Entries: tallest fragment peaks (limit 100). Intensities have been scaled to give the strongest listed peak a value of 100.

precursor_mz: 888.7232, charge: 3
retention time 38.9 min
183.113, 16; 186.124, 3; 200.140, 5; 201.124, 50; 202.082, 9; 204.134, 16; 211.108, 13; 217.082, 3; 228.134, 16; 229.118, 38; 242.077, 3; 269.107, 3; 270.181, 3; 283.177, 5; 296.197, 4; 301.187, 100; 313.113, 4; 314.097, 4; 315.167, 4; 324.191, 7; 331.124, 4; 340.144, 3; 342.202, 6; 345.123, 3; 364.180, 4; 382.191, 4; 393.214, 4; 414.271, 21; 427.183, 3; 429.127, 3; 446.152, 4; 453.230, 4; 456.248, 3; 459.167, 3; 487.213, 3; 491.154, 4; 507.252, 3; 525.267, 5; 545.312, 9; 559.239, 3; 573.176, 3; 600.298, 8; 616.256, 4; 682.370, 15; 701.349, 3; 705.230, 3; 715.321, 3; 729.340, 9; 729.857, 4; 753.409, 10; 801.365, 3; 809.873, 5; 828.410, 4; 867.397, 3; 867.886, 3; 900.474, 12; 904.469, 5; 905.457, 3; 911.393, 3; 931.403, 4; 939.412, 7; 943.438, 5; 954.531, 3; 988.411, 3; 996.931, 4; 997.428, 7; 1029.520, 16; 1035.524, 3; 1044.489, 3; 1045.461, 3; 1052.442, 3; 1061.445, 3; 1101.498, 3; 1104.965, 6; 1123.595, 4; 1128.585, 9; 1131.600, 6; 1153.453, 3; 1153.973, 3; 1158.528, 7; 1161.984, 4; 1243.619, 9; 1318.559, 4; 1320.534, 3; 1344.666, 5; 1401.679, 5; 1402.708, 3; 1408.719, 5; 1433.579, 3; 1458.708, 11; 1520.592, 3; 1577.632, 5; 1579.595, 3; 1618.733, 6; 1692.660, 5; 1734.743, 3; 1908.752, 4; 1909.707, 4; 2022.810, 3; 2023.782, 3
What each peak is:
301.187: y3
201.124: a2
229.118: b2
414.271: y4
1029.520: y9
228.134: int IN
204.134: y2
682.370: y6
211.108: b2-H2O
900.474: y8
1458.708: y14
753.409: y7
1128.585: y10
202.082: int NS
1243.619: y11
545.312: y5
997.428: y19++ isotope
939.412: y18++
324.191: b3-H2O
1104.965: y21++
1618.733: y15
342.202: b3
1401.679: y13
283.177: y3-H2O
200.140: int IN-CO
809.873: y15++
525.267: b5-H2O
1344.666: y12
996.931: y19++
729.857: y14++
382.191: int HML
313.113: int NSE-H2O
453.230: int AHML
1161.984: y22++
315.167: int INS
331.124: int NSE
931.403: b9
446.152: int NSED
1052.442: y20-H2O++
340.144: int AHM
217.082: int SE
186.124: y2-H2O
1061.445: y20++
487.213: int FAHM
988.411: y19-NH3++
456.248: b4
701.349: y13++
269.107: int HM
801.365: y15-NH3++
Likeliest peptide: EVINSEDGSDC[Carbamidomethyl]GGTDVEFAHMLPGK
Chance of being right: 99%
Also possible: -
Modified residues: carbamidomethylation on C11 | Molecular formula: C110H170N30O43S2 | Calculated mass: 2663.1479 Da | Precursor error: -0.1 ppm | Explained intensity: 71% | Bonds covered: 21 of 24 | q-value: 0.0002 | Observed mass: 2663.148 Da | Stretches of unproven order: E1-V2, G8-S9, G24-K25

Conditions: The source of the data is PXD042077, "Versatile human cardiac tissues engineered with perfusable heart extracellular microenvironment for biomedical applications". Sample from Sus scrofa domesticus. Recorded for this sample: material: decellularized heart extracellular matrix hydrogel. Protease for the digest: trypsin. Setup: Q Exactive HF, HCD.